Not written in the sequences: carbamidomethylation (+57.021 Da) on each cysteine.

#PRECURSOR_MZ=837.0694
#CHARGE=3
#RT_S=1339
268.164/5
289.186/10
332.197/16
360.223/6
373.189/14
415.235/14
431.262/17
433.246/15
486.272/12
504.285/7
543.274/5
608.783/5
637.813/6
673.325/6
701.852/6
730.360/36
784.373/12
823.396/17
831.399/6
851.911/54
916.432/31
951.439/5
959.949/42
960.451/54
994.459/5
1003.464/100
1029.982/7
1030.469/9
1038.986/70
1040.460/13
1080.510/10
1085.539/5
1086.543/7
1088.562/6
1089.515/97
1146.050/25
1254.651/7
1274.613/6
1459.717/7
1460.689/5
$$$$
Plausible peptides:
1) AFITASSEGWGQADVTRGEDAAAAK (prob. 0.99)
Mods: none
Calculated monoisotopic mass: 2508.1881 Da
Intensity explained: 88%
Neutral mass: 2508.186 Da
Peak labels: 289.19 = y3; 332.20 = b3; 360.22 = y4; 415.24 = b4-H2O; 431.26 = y5; 433.25 = b4; 486.27 = b5-H2O; 504.29 = b5; 637.81 = y13²⁺; 701.85 = y14²⁺; 730.36 = y15²⁺; 823.40 = y16²⁺; 831.40 = precursor-NH3³⁺; 851.91 = y17²⁺; 916.43 = y18²⁺; 951.44 = y19-NH3²⁺; 959.95 = y19²⁺; 960.45 = y19²⁺+i; 994.46 = y20-H2O²⁺; 1003.46 = y20²⁺; 1029.98 = y21-H2O²⁺; 1030.47 = y21-NH3²⁺; 1038.99 = y21²⁺; 1080.51 = y22-H2O²⁺; 1088.56 = y11; 1089.52 = y22²⁺; 1146.05 = y23²⁺; 1459.72 = y15

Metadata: The origin of the sample is Myxococcus xanthus. Sample details: material: cells; treatment: biotin 100 µM and cephalexin 35 µg/ml; time: 4 h; medium: 1% CTT liquid medium; extract: streptavidin enrichment of biotinylated proteins, on-bead tryptic digest. Proteins were subjected to digestion with trypsin. Peptides were fragmented with HCD and the spectra were recorded on Orbitrap Exploris 480.